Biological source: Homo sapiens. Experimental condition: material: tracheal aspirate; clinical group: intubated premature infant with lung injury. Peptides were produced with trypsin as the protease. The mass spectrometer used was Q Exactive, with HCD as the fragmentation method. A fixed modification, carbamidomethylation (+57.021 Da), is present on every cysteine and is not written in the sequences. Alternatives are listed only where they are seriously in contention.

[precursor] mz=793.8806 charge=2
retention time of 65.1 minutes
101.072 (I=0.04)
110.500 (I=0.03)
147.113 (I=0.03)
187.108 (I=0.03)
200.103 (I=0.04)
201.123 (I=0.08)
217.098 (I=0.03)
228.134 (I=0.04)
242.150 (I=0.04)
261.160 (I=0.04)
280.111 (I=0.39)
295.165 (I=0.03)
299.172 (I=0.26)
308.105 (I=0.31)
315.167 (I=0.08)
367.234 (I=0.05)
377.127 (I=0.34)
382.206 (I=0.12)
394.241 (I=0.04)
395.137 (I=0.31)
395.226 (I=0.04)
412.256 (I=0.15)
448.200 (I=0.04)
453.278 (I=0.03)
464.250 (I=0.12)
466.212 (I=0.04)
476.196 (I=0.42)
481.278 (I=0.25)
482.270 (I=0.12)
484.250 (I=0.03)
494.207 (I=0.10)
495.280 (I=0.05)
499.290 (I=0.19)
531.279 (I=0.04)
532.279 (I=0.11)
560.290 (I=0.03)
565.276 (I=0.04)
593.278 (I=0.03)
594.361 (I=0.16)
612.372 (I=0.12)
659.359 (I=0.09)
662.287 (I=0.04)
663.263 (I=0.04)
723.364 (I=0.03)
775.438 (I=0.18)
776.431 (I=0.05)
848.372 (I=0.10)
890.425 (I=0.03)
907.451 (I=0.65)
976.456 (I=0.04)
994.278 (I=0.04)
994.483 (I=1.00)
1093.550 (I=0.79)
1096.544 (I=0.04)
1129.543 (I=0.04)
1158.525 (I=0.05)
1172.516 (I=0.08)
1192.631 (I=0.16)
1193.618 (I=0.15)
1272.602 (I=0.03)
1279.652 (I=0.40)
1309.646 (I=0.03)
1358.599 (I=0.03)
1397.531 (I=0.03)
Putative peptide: CFSVVSPSSFENVK
Estimated probability: 99%
Modifications: only the fixed ones
Molecular formula: C70H107N17O23S
Theoretical neutral mass: 1585.7446 Da
Error: +1.3 ppm
Cleavages seen: 7 of 13
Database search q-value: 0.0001
Neutral mass: 1585.747 Da
Cleavage: one end was not made by the enzyme
Residues the ladder does not order: C1-F2, P7-S8, S9-V13
What each peak is: y1 at 147.113 | internal SV at 187.108 | a2 at 280.111 | b2 at 308.105 | b3-H2O at 377.127 | b3 at 395.137 | a4 at 466.212 | b4-H2O at 476.196 | b4 at 494.207 | a5 at 565.276 | b5 at 593.278 | b6-H2O at 662.287 | y6 at 723.364 | y8-NH3 at 890.425 | y8 at 907.451 | y9 at 994.483 | y10 at 1093.550 | y11 at 1192.631 | y12 at 1279.652